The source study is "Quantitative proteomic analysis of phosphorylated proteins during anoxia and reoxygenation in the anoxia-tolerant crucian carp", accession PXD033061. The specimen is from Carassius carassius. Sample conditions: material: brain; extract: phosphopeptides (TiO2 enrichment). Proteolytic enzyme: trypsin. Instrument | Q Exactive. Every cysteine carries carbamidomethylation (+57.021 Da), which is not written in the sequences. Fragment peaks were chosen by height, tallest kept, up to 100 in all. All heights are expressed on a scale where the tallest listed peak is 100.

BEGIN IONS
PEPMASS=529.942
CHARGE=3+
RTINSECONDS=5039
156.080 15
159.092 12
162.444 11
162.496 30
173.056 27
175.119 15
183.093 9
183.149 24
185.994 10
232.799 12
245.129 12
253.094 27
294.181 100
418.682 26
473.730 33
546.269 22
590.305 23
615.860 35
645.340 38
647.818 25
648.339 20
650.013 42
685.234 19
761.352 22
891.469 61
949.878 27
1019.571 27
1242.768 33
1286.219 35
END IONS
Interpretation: N(deam)GGEPLKFVVHDFK
Posterior probability: 45%
Not ruled out: N(deam)GGEPIKFVVHDFK [45%]
I/L variants: identical fragment masses.
Neutral mass: 1586.804 Da
Peak labels, taking the likeliest candidate: 294.181 y2; 546.269 y4; 645.340 y5; 891.469 y7; 1019.571 y8; 173.056 b2; 590.305 b11++; 647.818 b12++; 253.094 int(HD)